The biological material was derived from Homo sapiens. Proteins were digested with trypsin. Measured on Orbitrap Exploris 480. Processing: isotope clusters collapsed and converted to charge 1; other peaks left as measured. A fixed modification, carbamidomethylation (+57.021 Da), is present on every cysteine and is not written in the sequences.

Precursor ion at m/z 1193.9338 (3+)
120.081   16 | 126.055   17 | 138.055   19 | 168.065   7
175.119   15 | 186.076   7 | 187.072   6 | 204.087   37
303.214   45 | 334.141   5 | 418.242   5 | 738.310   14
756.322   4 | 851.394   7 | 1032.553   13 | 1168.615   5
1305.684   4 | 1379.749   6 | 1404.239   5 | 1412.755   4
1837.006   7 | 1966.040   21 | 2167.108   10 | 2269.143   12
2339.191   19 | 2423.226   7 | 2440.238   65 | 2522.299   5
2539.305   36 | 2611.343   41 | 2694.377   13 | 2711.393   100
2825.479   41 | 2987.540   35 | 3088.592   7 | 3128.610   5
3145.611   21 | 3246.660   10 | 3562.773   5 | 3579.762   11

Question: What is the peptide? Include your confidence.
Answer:
1. GEFTGTYITAVTATSNEIKESPLHGTQNTIN[Deamidated]KR - 98%

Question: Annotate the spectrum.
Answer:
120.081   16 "immonium F" | 126.055   17 "unassigned" | 138.055   19 "unassigned" | 168.065   7 "unassigned"
175.119   15 "y1" | 186.076   7 "unassigned" | 187.072   6 "b2" | 204.087   37 "unassigned"
303.214   45 "y2" | 334.141   5 "b3" | 418.242   5 "y3" | 738.310   14 "b7-H2O"
756.322   4 "b7" | 851.394   7 "b8-H2O" | 1032.553   13 "y9" | 1168.615   5 "unassigned"
1305.684   4 "y24^2+" | 1379.749   6 "y12" | 1404.239   5 "y26-NH3^2+" | 1412.755   4 "y26^2+"
1837.006   7 "y16" | 1966.040   21 "y17" | 2167.108   10 "y19" | 2269.143   12 "unassigned"
2339.191   19 "y21" | 2423.226   7 "y22-NH3" | 2440.238   65 "y22" | 2522.299   5 "y23-NH3"
2539.305   36 "y23" | 2611.343   41 "unassigned" | 2694.377   13 "y25-NH3" | 2711.393   100 "y25"
2825.479   41 "unassigned" | 2987.540   35 "y27" | 3088.592   7 "y28" | 3128.610   5 "y29-NH3"
3145.611   21 "y29" | 3246.660   10 "y30" | 3562.773   5 "unassigned" | 3579.762   11 "unassigned"

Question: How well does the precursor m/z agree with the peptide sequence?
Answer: Referenced to the computed m/z of 1193.9357, the error is -1.6 ppm.